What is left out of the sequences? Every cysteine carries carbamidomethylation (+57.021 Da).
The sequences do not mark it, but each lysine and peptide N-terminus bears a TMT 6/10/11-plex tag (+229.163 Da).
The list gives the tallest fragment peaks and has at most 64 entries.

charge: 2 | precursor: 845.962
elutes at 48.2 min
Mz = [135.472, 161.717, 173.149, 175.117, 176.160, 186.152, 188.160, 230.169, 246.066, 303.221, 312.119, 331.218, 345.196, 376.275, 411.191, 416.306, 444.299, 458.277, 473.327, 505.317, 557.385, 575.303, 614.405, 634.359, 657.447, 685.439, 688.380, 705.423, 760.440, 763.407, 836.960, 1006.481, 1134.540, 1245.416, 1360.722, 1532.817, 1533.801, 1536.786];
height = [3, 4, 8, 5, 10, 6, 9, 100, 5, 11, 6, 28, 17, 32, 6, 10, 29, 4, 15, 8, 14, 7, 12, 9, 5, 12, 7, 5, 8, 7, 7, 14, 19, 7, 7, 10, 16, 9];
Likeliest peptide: TLLGAGGEEEEK
Assignment confidence: very high, 99%
PTMs: only the fixed ones | Explained intensity: 66% | Bond coverage: 9 of 11 | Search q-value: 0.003 | Termini: one end was not made by the enzyme | Residues the ladder does not order: G6-E8
Fragment matches: 376.275 -> y1, 505.317 -> y2, 634.359 -> y3, 763.407 -> y4, 1006.481 -> y7, 1134.540 -> y9, 1360.722 -> y11, 331.218 -> b1, 444.299 -> b2, 557.385 -> b3, 614.405 -> b4, 685.439 -> b5, 303.221 -> a1, 416.306 -> a2, 657.447 -> a5, 836.960 -> precursor-H2O(2+), 230.169 -> cleaved tag

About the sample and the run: The study's record names Homo sapiens and Mus musculus. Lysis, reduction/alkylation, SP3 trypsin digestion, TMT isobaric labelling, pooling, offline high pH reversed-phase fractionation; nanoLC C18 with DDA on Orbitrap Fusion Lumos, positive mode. Experimental condition: method: TMT isobaric labelling, high pH reversed-phase fractionation, nanoLC-MS/MS DDA; fraction: fraction 10. Cleaved with trypsin. Fragmentation: HCD.